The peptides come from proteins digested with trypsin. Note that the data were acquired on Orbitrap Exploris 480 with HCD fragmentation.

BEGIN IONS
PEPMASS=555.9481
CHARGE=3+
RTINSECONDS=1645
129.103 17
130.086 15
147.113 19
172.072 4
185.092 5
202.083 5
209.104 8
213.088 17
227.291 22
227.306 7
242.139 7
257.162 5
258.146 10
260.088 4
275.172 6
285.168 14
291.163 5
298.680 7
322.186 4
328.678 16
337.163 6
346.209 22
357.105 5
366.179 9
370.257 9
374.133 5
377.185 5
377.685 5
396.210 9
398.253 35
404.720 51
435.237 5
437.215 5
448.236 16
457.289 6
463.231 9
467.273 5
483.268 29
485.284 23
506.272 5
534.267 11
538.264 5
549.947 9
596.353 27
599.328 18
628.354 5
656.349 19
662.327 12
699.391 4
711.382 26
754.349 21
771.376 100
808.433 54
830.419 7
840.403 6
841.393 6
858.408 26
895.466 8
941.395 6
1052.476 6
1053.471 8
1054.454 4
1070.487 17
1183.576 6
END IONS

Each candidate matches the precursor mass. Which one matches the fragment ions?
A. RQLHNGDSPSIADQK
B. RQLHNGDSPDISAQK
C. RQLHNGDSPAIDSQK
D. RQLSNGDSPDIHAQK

D, namely RQLSNGDSPDIHAQK. Matched b and y fragment ions: 4 for A, 5 for B, 4 for C and 22 for D.

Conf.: almost certain
Peaks accounted for: y1 147.113, y2 275.172, y3 346.209, y4 483.268, y4++ 242.139, y5 596.353, y5++ 298.680, y6 711.382, y7 808.433, y7++ 404.720, y8 895.466, y8++ 448.236, b2 285.168, b3 398.253, b4 485.284, b5 599.328, b6 656.349, b6++ 328.678, b7 771.376, b8 858.408, b10 1070.487, b11 1183.576, y1-H2O 129.103, y1-NH3 130.086, y2-H2O 257.162, y2-NH3 258.146, y7-NH3++ 396.210, b4-H2O 467.273, b5-H2O++ 291.163, b7-NH3 754.349, b7-H2O++ 377.185, b8-H2O 840.403, b10-H2O 1052.476, b10-NH3 1053.471, a3 370.257, a4 457.289, a6 628.354, a8 830.419, p-H2O+++ 549.947, int(NG) 172.072, int(SP) 185.092, int(SN) 202.083, int(HA) 209.104, int(PD) 213.088, int(GDS) 260.088, int(IHA) 322.186, int(HAQ) 337.163, int(DIH) 366.179, int(SNGD) 374.133, int(DIHA) 437.215, int(PDIH) 463.231, int(PDIHA) 534.267, int(PDIHAQ) 662.327